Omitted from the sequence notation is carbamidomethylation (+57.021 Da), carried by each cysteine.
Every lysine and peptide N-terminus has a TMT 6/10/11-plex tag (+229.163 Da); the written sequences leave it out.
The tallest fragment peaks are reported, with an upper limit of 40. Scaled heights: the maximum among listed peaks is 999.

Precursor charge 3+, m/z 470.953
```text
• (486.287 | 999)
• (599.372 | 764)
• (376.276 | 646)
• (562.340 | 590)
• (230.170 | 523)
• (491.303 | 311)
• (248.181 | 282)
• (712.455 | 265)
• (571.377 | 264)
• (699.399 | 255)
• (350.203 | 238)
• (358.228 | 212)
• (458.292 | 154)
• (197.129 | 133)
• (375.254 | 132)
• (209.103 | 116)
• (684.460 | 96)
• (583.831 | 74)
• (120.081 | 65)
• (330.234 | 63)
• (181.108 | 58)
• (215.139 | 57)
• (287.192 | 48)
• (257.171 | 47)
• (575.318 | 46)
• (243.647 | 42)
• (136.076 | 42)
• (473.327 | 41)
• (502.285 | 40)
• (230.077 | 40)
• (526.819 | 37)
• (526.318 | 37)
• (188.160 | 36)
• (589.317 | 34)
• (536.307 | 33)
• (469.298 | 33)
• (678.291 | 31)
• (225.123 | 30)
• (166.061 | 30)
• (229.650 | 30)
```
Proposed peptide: GAQLIHADK [99%]
Elemental formula: C57[13C]8H109N15[15N]2O17
Monoisotopic mass: 1409.8396 Da
Bonds covered: 8 of 8
Species: Homo sapiens
Peptide ends: one end was not made by the enzyme
Fragment matches:
mz,ion
376.276,y_1
491.303,y_2
562.340,y_3
699.399,y_4
350.203,y_4++
287.192,b_1
358.228,b_2
486.287,b_3
599.372,b_4
712.455,b_5
330.234,a_2
458.292,a_3
571.377,a_4
684.460,a_5
181.108,int(HA-CO)
209.103,int(HA)
230.170,tag ion

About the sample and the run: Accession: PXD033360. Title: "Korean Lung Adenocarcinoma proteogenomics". Sample from Homo sapiens. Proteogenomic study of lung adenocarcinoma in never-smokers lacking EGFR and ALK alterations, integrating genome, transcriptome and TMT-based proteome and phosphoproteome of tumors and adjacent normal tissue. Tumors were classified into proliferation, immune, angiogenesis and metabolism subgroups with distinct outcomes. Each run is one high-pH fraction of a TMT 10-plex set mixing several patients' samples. The peptides come from proteins digested with trypsin. MS instrument: Q Exactive | fragmentation: HCD.